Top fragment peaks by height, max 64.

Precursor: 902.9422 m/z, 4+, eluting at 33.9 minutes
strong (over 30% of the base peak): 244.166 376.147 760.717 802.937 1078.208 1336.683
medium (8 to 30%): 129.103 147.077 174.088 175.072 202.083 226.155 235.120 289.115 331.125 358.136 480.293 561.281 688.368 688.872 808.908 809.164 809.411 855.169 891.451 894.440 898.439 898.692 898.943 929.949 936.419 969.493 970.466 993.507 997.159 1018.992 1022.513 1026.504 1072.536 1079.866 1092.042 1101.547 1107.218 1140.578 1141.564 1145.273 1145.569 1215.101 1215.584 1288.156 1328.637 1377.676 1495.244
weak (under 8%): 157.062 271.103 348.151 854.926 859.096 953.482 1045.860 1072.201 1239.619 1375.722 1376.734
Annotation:
244.166,y2 +PK
480.293,y4 +HV
894.440,y15^2+
929.949,y16^2+ +A
1092.042,y19^2+ +PQV
1140.578,y20^2+ +P
760.717,y20^3+
1239.619,y22^2+ +PT
1288.156,y23^2+ +P
859.096,y23^3+
1336.683,y24^2+ +P
891.451,y24^3+
969.493,y26^3+ +PH
1045.860,y29^3+ +ASA
1078.208,y30^3+ +P
1107.218,y31^3+ +S
175.072,b2 +SS
289.115,b3 +N
376.147,b4 +S
936.419,b10
1328.637,b14
129.103,y1-18
226.155,y2-18
157.062,b2-18
271.103,b3-18
358.136,b4-18
147.077,a2
348.151,a4
898.439,precursor-17^4+
174.088,internal SN-28
202.083,internal SN
235.120,internal PH
561.281,internal PASAPH
898.692,precursor-17^4+ isotope
898.943,precursor-17^4+ 2nd isotope
Ranked matches:
#1 SSNSPASAPHPPPTPPQVAETTGKFEDREDHVPK at M+1 (prob. 90%)
Modifications: none | Formula: C156H239N45O54 | Backbone bonds with an ion: 14 of 33 | From protein: Cyclin-J-like protein (CCNJL, Q8IV13) | Protein positions: 120-153 | Taxon: Homo sapiens

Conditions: Sample origin: Homo sapiens. Ions fragmented via HCD.